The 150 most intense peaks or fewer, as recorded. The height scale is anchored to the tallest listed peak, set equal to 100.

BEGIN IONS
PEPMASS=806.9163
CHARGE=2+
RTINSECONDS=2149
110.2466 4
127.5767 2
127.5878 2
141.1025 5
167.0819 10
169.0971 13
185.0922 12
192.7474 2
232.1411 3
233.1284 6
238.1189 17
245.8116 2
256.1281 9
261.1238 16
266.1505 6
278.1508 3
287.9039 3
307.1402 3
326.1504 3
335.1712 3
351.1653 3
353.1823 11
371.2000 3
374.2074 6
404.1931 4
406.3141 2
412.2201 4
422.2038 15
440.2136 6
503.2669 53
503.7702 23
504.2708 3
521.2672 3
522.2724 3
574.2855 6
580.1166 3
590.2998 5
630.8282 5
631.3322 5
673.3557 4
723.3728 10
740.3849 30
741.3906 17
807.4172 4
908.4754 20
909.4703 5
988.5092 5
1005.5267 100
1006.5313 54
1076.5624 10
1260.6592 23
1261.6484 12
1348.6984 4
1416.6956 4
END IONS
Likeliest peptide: PAPSPSAPPAPPWQGR 0.98
Modifications: none | Formula: C74H109N21O20 | Calculated mass: 1611.8158 Da | Error: +1.4 ppm | Matched intensity: 76% | Backbone bonds with an ion: 8 of 15 | From protein: Transcriptional enhancer factor TEF-3 (TEAD4, Q15561) | Organism: Homo sapiens | Residues whose order the peaks leave open: P1-A2, P5-S6, P9-A10, P11-Q14, G15-R16
Fragment ions:
m/z 141.1025: a2+
m/z 167.0819: int. PS-H2O
m/z 169.0971: b2+
m/z 185.0922: int. PS
m/z 232.1411: y2+
m/z 238.1189: int. APS-H2O
m/z 256.1281: int. APS
m/z 266.1505: b3+
m/z 335.1712: b4-H2O+
m/z 353.1823: b4+
m/z 440.2136: int. PSPSA
m/z 503.2669: y9++
m/z 503.7702: y9++ isotope
m/z 504.2708: y9++ 2nd isotope
m/z 590.2998: b7-H2O+
m/z 630.8282: y12++
m/z 631.3322: y12++ isotope
m/z 740.3849: y6+
m/z 741.3906: y6+ isotope
m/z 908.4754: y8+
m/z 988.5092: y9-NH3+
m/z 1005.5267: y9+
m/z 1006.5313: y9+ isotope
m/z 1076.5624: y10+
m/z 1260.6592: y12+

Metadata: Species sampled: Homo sapiens. Fragmentation was carried out by HCD.